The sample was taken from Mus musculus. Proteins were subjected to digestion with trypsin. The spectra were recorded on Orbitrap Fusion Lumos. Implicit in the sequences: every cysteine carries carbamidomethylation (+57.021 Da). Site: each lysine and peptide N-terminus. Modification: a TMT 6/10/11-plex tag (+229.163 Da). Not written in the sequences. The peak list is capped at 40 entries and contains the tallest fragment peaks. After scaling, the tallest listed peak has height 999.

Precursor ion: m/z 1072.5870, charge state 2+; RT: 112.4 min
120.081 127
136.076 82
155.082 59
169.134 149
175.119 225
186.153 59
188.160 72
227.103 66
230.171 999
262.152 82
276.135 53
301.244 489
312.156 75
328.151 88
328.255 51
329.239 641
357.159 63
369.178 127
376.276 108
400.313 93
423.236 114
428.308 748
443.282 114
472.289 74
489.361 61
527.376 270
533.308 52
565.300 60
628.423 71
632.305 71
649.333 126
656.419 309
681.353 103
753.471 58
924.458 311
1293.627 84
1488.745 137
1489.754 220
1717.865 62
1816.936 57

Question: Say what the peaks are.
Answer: 120.081 [immonium F]; 155.082 [internal GP]; 175.119 [y1]; 227.103 [internal EP]; 230.171 [intact tag]; 276.135 [internal FQ]; 301.244 [a1]; 312.156 [internal PVD]; 328.151 [internal PET]; 329.239 [b1]; 369.178 [internal GPVD]; 400.313 [a2]; 423.236 [y3]; 428.308 [b2]; 527.376 [b3]; 565.300 [internal PVGPVD]; 628.423 [a4]; 632.305 [y5-NH3]; 649.333 [y5]; 656.419 [b4]; 753.471 [b5]; 924.458 [y7]; 1488.745 [y13]; 1489.754 [y13 13C]

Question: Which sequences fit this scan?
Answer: {"VVVEPVGPVDFQPETFR": 0.99}

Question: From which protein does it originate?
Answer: Large ribosomal subunit protein mL37 (Mrpl37, Q921S7), residues 396 to 412.

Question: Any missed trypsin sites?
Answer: None present.

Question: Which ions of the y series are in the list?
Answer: y1, y3, y5, y7 and y13.

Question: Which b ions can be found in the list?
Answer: b1, b2, b3, b4 and b5.